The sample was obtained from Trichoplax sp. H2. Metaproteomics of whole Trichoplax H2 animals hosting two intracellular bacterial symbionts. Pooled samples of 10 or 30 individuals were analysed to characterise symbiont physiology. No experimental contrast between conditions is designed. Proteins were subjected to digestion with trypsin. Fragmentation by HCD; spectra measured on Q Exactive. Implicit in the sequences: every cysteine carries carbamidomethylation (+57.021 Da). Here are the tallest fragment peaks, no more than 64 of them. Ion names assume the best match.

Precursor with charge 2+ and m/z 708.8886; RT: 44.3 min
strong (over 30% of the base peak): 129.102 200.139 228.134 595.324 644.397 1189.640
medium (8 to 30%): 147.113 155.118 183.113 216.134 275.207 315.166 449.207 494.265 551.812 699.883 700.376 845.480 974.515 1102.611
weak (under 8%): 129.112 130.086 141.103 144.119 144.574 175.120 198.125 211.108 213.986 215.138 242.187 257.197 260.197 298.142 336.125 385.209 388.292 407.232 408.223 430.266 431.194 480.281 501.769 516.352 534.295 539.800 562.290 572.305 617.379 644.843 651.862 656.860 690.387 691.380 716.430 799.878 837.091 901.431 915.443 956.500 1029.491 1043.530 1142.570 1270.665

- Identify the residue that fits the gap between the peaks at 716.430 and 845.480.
  With a residue mass of 129.043, glutamate (E) matches the gap of 129.050.

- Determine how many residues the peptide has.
  Number of residues: 12.

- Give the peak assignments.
  129.102 y1-H2O
130.086 y1-NH3
147.113 y1
198.125 internal-SK-H2O
200.139 a2
211.108 b2-NH3
216.134 internal-SK
228.134 b2
242.187 internal-LK
257.197 y2-H2O
275.207 y2
298.142 b3-NH3
315.166 b3
388.292 y3
516.352 y4
551.812 y9 2+
572.305 b5
595.324 y10 2+
651.862 y11 2+
699.883 prec-H2O 2+
700.376 prec-NH3 2+
716.430 y6
845.480 y7
901.431 b8
956.500 y8-H2O
974.515 y8
1029.491 b9
1102.611 y9
1142.570 b10
1189.640 y10
1270.665 b11

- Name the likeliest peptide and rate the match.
  NISKEEAEQLKK
Est. probability: 99%
Also possible: none found

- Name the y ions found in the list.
  y1, y2, y3, y4, y6, y7, y8, y9, y10 and y11.

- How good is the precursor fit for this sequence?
  The calculated m/z is 708.8883, so the error is +0.5 ppm.

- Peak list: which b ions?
  b2, b3, b5, b8, b9, b10 and b11.

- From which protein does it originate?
  39S ribosomal protein L12, mitochondrial (TRIADDRAFT_20666, B3RMP0, Trichoplax adhaerens), residues 123 to 134.